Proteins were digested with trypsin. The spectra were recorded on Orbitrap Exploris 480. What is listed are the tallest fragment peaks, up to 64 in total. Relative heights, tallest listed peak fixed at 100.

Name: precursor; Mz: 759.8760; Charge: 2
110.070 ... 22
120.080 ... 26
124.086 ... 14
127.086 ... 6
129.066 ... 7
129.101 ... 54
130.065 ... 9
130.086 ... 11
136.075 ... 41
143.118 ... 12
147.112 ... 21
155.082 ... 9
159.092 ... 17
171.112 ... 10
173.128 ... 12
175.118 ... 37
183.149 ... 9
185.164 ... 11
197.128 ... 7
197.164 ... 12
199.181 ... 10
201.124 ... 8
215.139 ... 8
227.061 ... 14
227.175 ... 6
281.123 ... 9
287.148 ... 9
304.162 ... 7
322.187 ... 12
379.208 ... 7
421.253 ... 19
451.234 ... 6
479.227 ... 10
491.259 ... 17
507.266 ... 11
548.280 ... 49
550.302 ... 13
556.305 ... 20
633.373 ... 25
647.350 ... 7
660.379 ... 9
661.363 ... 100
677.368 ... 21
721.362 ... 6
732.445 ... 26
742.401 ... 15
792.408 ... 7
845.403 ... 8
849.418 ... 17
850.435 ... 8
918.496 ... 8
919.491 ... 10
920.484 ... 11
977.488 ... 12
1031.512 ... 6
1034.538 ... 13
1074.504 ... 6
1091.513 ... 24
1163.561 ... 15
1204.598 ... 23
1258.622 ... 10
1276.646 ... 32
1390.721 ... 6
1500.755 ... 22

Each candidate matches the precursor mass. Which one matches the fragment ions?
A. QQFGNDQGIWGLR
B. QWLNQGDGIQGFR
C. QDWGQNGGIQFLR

B, i.e. QWLNQGDGIQGFR. Matched b and y ions per candidate: 1 for A, 10 for B and 1 for C.

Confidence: 99%
Explained peaks:
  175.118 y1+
  322.187 y2+
  379.208 y3+
  507.266 y4+
  677.368 y6+
  792.408 y7+
  849.418 y8+
  977.488 y9+
  1091.513 y10+
  1204.598 y11+
  1074.504 y10-NH3+
  287.148 a2+
  120.080 immonium F
  159.092 immonium W